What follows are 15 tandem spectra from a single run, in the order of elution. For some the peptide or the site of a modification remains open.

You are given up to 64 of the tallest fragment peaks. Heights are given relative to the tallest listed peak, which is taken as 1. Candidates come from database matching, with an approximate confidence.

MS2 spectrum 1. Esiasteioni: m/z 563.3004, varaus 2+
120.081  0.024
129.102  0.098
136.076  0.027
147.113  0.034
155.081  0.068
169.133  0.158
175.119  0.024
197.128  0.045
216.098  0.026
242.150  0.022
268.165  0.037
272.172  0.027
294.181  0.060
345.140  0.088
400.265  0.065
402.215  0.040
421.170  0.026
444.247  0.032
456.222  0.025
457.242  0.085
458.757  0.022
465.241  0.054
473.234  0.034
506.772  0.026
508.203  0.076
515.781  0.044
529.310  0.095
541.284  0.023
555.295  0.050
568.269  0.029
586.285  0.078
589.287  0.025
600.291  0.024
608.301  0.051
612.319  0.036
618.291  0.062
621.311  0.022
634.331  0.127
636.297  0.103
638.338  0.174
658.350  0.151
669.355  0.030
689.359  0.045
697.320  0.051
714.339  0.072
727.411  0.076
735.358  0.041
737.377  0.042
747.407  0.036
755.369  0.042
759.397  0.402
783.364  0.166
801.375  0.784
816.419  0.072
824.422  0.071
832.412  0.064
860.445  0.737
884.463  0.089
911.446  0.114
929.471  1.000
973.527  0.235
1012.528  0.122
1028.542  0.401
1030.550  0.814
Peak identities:
147.113: y1+ +K
294.181: y2+ +F
457.242: y3+ +Y
586.285: y4+ +E
714.339: y5+ +Q
801.375: y6+ +S
929.471: y7+ +K
465.241: y7++
1028.542: y8+ +V
197.128: b2+ +PV
669.355: b6+
832.412: b7+ +Y
129.102: y1-H2O+
568.269: y4-H2O+
697.320: y5-NH3+
783.364: y6-H2O+
169.133: a2+
216.098: internal SQ
345.140: internal SQE
421.170: internal QEY
473.234: internal KSQE
508.203: internal SQEY
120.081: immonium F
136.076: immonium Y
Possible peptides:
- PVKSQEYFK | 99%
Chemical formula: C53H80N12O15
Bond coverage: 8 of 8
Specificity: one end was not made by the enzyme

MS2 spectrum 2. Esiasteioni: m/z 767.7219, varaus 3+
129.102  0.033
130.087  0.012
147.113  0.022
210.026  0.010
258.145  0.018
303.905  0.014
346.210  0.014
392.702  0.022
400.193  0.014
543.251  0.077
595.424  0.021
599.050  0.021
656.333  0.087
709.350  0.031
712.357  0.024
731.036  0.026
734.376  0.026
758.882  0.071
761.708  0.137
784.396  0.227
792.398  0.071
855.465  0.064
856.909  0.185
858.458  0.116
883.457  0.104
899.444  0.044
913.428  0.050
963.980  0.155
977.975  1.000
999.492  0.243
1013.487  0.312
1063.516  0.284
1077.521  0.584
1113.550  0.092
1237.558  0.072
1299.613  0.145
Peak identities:
147.113: y1+ +K
346.210: y3+ +AQ
709.350: y12++
758.882: y13++ +V
543.251: b5+
656.333: b6+ +L
784.396: b7+ +Q
392.702: b7++
883.457: b8+ +V
1113.550: b10+ +TE
1299.613: b12+ +GE
792.398: b14++ +QR
856.909: b15++ +E
977.975: b17++ +LE
1013.487: b18++ +A
1077.521: b19++ +Q
129.102: y1-H2O+
130.087: y1-NH3+
258.145: y2-NH3+
855.465: y7-H2O+
761.708: precursor-NH3+++
Possible peptides:
- AAREDLQVTEGEQRELEAQK picked at isotope +1 | 99%
Chemical formula: C94H158N30O37
Bond coverage: 11 of 19

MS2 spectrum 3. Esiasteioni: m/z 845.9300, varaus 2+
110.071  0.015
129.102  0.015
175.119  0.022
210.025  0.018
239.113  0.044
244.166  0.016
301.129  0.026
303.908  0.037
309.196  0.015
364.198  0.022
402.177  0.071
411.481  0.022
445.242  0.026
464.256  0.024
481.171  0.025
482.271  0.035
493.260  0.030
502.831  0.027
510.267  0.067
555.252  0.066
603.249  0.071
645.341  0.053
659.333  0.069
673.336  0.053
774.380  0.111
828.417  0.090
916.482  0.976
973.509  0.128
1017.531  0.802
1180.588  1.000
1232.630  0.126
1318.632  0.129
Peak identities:
175.119: y1+ +R
916.482: y9+
1017.531: y10+ +T
1180.588: y11+ +Y
659.333: y12++ +H
510.267: b5+
673.336: b6+ +Y
774.380: b7+ +T
244.166: a3+
482.271: a5+
239.113: internal TH
301.129: internal HY
402.177: internal THY
110.071: immonium H
Possible peptides:
- TGITHYTPNTGTSALR picked at isotope +1 | 90%
Chemical formula: C72H116N22O25
Bond coverage: 5 of 15

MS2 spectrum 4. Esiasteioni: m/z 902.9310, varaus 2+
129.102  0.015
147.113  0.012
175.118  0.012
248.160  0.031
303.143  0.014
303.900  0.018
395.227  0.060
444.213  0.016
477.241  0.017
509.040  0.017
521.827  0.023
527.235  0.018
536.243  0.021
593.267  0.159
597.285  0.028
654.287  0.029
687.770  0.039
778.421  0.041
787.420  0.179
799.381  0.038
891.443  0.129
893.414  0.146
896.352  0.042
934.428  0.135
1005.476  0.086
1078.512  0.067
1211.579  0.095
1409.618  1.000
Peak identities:
147.113: y1+ +K
248.160: y2+ +T
395.227: y3+ +F
597.285: y5+ +SD
799.381: y7+ +TT
1211.579: y12+
593.267: b5+
934.428: b9+
1005.476: b10+ +A
1409.618: b14+
129.102: y1-H2O+
303.143: b2-NH3+
893.414: precursor-H2O++
Possible peptides:
- YRTGDLGGNATTSDFTK picked at isotope +1 | 90%
Chemical formula: C76H118N22O29
Bond coverage: 7 of 16

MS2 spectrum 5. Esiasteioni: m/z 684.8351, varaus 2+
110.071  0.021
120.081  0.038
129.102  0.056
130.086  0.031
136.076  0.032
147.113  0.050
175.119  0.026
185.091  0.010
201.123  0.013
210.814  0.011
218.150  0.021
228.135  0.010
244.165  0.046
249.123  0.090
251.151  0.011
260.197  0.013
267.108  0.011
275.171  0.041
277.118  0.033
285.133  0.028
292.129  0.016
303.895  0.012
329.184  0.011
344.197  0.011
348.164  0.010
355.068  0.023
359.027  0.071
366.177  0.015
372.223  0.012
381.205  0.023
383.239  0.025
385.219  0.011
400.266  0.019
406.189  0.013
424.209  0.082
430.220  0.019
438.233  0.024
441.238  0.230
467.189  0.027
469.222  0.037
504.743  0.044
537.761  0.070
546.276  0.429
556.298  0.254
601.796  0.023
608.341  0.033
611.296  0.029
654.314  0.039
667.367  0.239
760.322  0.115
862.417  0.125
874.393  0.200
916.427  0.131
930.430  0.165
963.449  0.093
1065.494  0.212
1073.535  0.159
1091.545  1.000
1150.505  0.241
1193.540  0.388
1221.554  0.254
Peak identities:
147.113: y1+ +K
218.150: y2+ +A
275.171: y3+ +G
438.233: y4+ +Y
608.341: y6+ +LG
1091.545: y10+
546.276: y10++
277.118: b2+ +FE
760.322: b6+
930.430: b8+ +LG
1150.505: b10+ +YG
1221.554: b11+ +A
129.102: y1-H2O+
130.086: y1-NH3+
201.123: y2-NH3+
1073.535: y10-H2O+
537.761: y10-NH3++
601.796: y11-H2O++
249.123: a2+
292.129: internal YGA
385.219: internal RDL
120.081: immonium F
136.076: immonium Y
Possible peptides:
- FEPDRDLGYGAK picked at isotope +1 | 99%
Chemical formula: C61H90N16O20
Bond coverage: 6 of 11

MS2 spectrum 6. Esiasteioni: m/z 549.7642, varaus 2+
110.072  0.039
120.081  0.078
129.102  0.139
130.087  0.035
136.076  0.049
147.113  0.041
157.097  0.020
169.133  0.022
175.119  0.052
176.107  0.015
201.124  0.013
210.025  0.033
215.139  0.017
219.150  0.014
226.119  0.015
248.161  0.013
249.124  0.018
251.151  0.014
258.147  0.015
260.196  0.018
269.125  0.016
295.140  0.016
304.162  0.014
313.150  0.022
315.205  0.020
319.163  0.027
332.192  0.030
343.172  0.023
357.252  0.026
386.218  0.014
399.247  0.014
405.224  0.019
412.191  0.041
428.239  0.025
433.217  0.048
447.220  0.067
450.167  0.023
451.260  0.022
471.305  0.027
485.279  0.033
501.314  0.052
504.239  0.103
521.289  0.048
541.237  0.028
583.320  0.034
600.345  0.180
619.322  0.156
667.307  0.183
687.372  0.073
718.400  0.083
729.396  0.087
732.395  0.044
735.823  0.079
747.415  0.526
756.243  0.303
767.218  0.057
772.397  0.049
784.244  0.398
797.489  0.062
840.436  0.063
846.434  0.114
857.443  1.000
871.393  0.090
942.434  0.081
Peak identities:
147.113: y1+ +K
319.163: y3+ +N(deam)G
447.220: y4+ +Q
504.239: y5+ +G
667.307: y6+ +Y
871.393: y8+ +GF
942.434: y9+ +A
157.097: b2+ +GV
130.087: y1-NH3+
129.102: a2+
120.081: immonium F
136.076: immonium Y
Possible peptides:
- GVAGFYGQN(deam)GK | 95%
Chemical formula: C49H71N13O16
Bond coverage: 7 of 10

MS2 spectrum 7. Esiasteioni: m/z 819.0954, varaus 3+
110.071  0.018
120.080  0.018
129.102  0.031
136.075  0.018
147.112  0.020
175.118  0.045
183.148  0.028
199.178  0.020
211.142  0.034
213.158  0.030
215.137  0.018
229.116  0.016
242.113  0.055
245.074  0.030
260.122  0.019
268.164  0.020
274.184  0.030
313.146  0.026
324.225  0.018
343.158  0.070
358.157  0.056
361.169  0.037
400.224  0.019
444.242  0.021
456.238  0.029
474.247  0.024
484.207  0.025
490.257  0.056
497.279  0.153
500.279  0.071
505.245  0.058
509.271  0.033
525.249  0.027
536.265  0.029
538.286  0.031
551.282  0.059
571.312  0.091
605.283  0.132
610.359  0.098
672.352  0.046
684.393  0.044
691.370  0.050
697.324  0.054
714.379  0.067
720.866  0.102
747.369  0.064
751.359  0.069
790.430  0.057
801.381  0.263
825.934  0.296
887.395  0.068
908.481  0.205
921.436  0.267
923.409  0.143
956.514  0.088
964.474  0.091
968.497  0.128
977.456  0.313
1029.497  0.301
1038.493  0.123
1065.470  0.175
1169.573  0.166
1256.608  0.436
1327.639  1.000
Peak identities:
175.118: y1+ +R
274.184: y2+ +V
500.279: y4+ +PE
571.312: y5+ +A
684.393: y6+ +L
908.481: y8+ +SH
1169.573: y11+ +SSS
1256.608: y12+ +S
1327.639: y13+ +A
720.866: y14++ +I
825.934: y16++ +PI
260.122: b3+ +TSA
361.169: b4+ +T
474.247: b5+ +I
242.113: b3-H2O+
343.158: b4-H2O+
456.238: b5-H2O+
183.148: internal PI-CO
211.142: internal PI
215.137: internal TI
229.116: internal EV
324.225: internal PII
110.071: immonium H
Possible peptides:
- TSATIASTAPIIASSSSSHLAPEVR picked at isotope +1 | 99%
Chemical formula: C104H176N30O38
Bond coverage: 14 of 24

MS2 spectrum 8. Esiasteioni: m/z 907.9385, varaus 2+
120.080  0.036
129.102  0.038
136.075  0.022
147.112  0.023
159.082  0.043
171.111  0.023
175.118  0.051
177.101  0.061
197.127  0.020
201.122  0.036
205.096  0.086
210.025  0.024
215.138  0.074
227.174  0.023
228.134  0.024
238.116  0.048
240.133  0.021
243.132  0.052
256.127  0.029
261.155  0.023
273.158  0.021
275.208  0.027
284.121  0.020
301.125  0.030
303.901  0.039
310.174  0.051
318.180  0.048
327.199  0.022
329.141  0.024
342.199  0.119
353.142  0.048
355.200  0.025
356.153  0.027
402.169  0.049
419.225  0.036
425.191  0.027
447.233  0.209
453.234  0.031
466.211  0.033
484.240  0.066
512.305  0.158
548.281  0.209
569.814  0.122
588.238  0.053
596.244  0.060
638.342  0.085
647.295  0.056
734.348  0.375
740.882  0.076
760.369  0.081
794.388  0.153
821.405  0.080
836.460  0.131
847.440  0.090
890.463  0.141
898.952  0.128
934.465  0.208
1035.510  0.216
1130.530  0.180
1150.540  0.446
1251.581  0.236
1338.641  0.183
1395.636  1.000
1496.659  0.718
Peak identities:
147.112: y1+ +K
310.174: y2+ +Y
447.233: y3+ +H
548.281: y4+ +T
734.348: y5+ +W
847.440: y6+ +L
934.465: y7+ +S
1035.510: y8+ +T
1150.540: y9+ +D
1251.581: y10+ +T
1338.641: y11+ +S
1395.636: y12+ +G
205.096: b2+ +GF
318.180: b3+ +L
419.225: b4+ +T
129.102: y1-H2O+
177.101: a2+
197.127: internal LT-H2O
201.122: internal SL
215.138: internal LT
261.155: internal FL
301.125: internal HY
425.191: internal WTH
120.080: immonium F
136.075: immonium Y
Possible peptides:
- GFLTGSTDTSLWTHYK picked at isotope +1 | 99%
Chemical formula: C83H120N20O26
Bond coverage: 14 of 15

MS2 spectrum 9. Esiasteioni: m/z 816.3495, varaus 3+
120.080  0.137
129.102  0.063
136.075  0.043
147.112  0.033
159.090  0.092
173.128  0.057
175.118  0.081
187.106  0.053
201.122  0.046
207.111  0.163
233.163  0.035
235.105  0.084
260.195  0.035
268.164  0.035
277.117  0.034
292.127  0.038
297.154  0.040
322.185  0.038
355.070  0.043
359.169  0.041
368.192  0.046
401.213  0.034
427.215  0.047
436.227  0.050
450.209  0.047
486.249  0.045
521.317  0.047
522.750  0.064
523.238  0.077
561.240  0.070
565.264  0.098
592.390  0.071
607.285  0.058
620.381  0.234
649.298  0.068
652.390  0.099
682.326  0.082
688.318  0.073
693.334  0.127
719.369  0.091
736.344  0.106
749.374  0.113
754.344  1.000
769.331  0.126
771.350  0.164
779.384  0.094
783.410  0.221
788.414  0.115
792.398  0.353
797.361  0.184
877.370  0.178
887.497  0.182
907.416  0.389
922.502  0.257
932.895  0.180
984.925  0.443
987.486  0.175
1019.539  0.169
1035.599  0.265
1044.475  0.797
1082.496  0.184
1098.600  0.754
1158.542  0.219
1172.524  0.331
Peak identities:
175.118: y1+ +R
436.227: y3+ +FN
565.264: y4+ +E
693.334: y5+ +Q
792.398: y6+ +V
907.416: y7+ +D
1044.475: y8+ +H
522.750: y8++
1172.524: y9+ +Q
769.331: y12++ +SFM
984.925: y16++
235.105: b2+ +SF
292.127: b3+ +G
877.370: b15++
932.895: b16-NH3++
207.111: a2+
120.080: immonium F
159.090: immonium W
Possible peptides:
- SFGWSQSESFMQHDVQEFNR picked at isotope +1 | 98%
Chemical formula: C107H148N30O35S
Bond coverage: 12 of 19

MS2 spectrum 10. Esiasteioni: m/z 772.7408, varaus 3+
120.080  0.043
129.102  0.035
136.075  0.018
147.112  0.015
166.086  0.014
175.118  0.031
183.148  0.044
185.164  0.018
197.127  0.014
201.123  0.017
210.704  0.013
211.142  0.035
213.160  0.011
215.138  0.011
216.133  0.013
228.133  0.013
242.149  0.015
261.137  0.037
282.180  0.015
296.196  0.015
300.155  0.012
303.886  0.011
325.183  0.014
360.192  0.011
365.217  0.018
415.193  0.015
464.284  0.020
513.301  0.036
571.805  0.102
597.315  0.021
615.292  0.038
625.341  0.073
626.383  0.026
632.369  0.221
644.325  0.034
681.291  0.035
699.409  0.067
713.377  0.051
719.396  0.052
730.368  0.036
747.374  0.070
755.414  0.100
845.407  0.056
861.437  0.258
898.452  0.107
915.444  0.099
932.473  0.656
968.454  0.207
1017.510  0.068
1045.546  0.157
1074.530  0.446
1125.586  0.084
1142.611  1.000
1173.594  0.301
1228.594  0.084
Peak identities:
175.118: y1+ +R
632.369: y6+
861.437: y8+ +ND
932.473: y9+ +A
1045.546: y10+ +I
1142.611: y11+ +P
571.805: y11++
845.407: y16++
513.301: b5+
626.383: b6+ +L
755.414: b7+ +E
1017.510: b9+ +FD
1074.530: b10+ +G
1173.594: b11+ +V
730.368: y7-NH3+
915.444: y9-NH3+
1125.586: y11-NH3+
183.148: internal PI-CO
185.164: internal VL-CO
197.127: internal VP
201.123: internal TV
211.142: internal PI
213.160: internal VL
282.180: internal PIA
120.080: immonium F
Possible peptides:
- KGDVLLEFDGVPIANDGTVSLR picked at isotope +1 | 90%
Chemical formula: C102H167N27O34
Bond coverage: 11 of 21

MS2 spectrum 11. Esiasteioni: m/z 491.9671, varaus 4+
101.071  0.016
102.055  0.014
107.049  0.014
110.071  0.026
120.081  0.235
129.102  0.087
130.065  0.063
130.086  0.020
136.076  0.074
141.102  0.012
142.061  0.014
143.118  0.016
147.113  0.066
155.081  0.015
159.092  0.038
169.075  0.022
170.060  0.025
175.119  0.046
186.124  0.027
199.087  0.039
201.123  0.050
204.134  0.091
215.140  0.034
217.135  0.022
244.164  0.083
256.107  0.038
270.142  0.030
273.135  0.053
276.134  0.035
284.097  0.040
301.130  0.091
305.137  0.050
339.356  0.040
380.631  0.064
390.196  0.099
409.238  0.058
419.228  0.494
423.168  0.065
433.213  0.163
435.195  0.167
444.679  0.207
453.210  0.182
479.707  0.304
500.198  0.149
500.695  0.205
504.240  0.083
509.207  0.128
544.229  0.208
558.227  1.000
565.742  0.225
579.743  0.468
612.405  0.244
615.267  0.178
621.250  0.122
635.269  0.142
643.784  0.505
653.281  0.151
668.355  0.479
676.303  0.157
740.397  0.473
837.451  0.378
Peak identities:
147.113: y1+ +K
204.134: y2+ +G
390.196: y4+ +GE
504.240: y5+ +N
509.207: y9++
565.742: y10++ +I
615.267: y11++ +V
643.784: y12++ +G
301.130: b2+ +NW
129.102: y1-H2O+
130.086: y1-NH3+
186.124: y2-H2O+
500.198: y9-H2O++
500.695: y9-NH3++
635.269: y12-NH3++
273.135: a2+
101.071: immonium Q
102.055: immonium E
120.081: immonium F
136.076: immonium Y
159.092: immonium W
Possible peptides:
- NWNYTGVIEAFQNGEGK + a calcium ion in place of two protons (+37.947 Da) (site open) | 90%

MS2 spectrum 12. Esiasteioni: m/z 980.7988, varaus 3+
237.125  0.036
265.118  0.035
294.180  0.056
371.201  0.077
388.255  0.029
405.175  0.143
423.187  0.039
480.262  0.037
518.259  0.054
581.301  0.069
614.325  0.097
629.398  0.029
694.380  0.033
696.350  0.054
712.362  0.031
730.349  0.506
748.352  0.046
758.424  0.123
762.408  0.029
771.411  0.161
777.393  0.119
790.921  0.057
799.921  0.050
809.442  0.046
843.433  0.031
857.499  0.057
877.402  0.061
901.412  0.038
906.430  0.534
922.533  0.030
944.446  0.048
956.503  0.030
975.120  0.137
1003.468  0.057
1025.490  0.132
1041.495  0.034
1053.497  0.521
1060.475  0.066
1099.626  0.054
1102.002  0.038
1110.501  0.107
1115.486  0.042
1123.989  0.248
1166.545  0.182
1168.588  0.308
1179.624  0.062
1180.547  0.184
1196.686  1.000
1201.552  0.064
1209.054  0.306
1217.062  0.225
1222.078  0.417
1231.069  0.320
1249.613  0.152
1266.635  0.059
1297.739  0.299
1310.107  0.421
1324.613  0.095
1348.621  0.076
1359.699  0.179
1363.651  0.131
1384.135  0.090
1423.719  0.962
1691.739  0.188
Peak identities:
294.180: y2+ +FK
480.262: y3+ +W
581.301: y4+ +T
694.380: y5+ +I
1201.552: y9+
1348.621: y10+ +F
1691.739: y13+ +NQT
944.446: y15++ +PV
371.201: b3+ +RVD
614.325: b6+ +GSV
777.393: b7+ +Y
906.430: b8+ +E
1053.497: b9+ +F
1249.613: b11+ +PV
1363.651: b12+ +N
1123.989: b19++
1180.547: b20++ +I
1231.069: b21++ +T
1384.135: y23-NH3++
1115.486: b19-NH3++
1222.078: b21-H2O++
975.120: precursor-NH3+++
Possible peptides:
- RVDGSVYEFPVNQTFNENQITWFK + a sodium ion in place of a proton (+21.982 Da) (site open) | 90%

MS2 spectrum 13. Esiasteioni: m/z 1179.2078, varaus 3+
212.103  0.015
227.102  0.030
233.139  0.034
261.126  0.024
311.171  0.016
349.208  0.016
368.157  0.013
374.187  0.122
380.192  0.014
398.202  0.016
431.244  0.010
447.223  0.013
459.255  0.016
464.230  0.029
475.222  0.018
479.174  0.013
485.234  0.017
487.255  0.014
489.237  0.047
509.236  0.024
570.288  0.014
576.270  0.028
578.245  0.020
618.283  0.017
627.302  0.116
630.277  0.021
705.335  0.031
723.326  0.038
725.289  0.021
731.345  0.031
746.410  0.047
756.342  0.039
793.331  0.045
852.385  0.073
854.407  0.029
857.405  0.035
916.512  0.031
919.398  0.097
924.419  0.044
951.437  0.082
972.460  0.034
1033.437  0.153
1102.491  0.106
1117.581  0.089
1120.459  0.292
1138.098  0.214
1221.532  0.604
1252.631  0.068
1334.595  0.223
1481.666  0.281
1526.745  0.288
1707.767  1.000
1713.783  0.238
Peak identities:
349.208: y3+ +TTK
464.230: y4+ +D
627.302: y5+ +Y
756.342: y6+ +E
919.398: y7+ +Y
1033.437: y8+ +N
1120.459: y9+ +S
1221.532: y10+ +T
1334.595: y11+ +I
1481.666: y12+ +F
1707.767: y14+ +PE
854.407: y14++
261.126: b2+ +M(ox)L
489.237: b4+ +LD
576.270: b5+ +S
723.326: b6+ +F
852.385: b7+ +E
951.437: b8+ +V
705.335: b6-H2O+
212.103: internal PN
227.102: internal PE
311.171: internal PNV
398.202: internal SPNV
479.174: internal DSFE
487.255: internal PEFI
Possible peptides:
- M(ox)LLDSFEVQSPNVSYTPEFITSNYEYDTTK picked at isotope +1 | 85%
- M(ox)LLDSFEVQSPN(deam)VSYTPEFITSNYEYDTTK | 10%
Chemical formula: C158H232N34O56S
Bond coverage: 17 of 29

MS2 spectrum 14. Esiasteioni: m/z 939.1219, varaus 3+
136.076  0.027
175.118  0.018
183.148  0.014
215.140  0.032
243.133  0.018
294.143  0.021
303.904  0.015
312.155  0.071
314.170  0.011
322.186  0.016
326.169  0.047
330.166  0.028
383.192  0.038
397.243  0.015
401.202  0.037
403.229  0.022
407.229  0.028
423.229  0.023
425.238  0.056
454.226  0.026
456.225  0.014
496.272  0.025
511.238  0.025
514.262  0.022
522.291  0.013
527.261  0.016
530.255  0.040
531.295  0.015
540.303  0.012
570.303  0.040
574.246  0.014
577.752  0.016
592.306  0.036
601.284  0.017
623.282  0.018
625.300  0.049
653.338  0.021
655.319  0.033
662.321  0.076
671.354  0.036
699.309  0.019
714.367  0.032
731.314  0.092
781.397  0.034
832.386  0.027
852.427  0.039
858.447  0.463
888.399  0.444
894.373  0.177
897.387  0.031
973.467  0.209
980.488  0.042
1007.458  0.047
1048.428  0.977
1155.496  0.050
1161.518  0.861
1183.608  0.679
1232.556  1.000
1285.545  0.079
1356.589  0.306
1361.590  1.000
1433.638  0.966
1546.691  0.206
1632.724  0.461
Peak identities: no assignments
Possible peptides: no confident match

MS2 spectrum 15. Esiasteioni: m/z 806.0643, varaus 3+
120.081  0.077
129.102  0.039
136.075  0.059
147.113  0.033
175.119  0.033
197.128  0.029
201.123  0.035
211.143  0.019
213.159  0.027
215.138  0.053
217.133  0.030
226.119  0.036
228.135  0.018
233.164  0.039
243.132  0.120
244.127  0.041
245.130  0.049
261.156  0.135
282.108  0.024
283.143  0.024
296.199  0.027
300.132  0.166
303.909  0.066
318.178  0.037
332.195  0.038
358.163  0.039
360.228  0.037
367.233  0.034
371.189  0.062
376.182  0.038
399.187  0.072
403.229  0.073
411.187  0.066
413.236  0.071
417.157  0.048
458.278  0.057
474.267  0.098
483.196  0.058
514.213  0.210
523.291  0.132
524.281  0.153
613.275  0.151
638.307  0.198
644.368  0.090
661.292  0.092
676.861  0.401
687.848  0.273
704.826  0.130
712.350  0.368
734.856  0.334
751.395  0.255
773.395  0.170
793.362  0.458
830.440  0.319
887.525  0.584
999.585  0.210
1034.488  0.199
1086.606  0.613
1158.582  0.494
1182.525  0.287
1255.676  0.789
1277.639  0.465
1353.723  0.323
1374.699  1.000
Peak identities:
147.113: y1+ +K
261.156: y2+ +N
360.228: y3+ +V
523.291: y4+ +Y
773.395: y6+ +LD(na)
1277.639: y10+
1374.699: y11+ +P
687.848: y11++
197.128: b2+ +VP
399.187: b4+ +SD
613.275: b6+ +VD
712.350: b7+ +V
129.102: y1-H2O+
244.127: y2-NH3+
371.189: a4+
413.236: internal VDVV
514.213: internal PSDVD
120.081: immonium F
136.075: immonium Y
Possible peptides:
- VPSDVDVVC(cam)APPFLFLDYVNK with a sodium ion in place of a proton (+21.982 Da) (unlocalised) | 90%

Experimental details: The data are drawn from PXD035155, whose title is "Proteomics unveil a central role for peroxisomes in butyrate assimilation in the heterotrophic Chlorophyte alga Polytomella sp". The sample comes from Polytomella sp. SAG 198.80. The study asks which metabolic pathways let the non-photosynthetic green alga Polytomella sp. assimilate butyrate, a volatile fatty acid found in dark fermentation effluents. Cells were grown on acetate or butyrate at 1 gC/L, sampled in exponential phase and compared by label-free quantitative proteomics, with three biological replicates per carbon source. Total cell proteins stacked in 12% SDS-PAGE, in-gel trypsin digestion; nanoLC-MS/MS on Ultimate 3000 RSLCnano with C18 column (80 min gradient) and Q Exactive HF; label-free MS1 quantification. The sample: strain: SAG 198.80; material: cells; medium: HAP medium with acetate (1 gC/L); time: exponential growth phase. The proteins underwent trypsin digestion. The mass spectrometer used for acquisition was Q Exactive HF.